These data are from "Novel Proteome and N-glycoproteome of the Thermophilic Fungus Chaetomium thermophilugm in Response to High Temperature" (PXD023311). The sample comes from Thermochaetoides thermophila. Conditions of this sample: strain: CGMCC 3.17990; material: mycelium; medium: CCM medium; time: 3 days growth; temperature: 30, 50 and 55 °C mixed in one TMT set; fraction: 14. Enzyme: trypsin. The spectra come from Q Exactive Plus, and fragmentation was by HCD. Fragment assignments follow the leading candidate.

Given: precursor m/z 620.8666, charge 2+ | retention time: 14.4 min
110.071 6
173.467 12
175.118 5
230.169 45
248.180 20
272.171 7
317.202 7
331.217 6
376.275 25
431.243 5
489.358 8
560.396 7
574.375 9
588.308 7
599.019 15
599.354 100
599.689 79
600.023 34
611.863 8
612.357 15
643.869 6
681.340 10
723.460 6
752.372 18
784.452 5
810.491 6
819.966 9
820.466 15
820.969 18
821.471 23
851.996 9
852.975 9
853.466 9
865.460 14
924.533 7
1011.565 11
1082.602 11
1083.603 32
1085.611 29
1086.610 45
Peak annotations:
- cleaved tag, 230.169
- y1+, 376.275
- b5+, 752.372
- precursor-NH3++, 612.357
- b6+, 865.460
- b4+, 681.340
- y2+, 489.358
- precursor-H2O++, 611.863
- y3+, 560.396
- y6+, 924.533
- b1+, 317.202
- y4+, 723.460
- y5+, 810.491
- b2+, 431.243
Suggested sequence: (tmt)-SNSYAIK(tmt)
ID confidence: 99%
Elemental formula: C50[13C]8H95N11[15N]2O16; Calculated monoisotopic mass: 1239.7229 Da; Error: -3.4 ppm; Taxon: Chaetomium thermophilum; Precursor neutral mass: 1239.719 Da; Residues the ladder does not order: none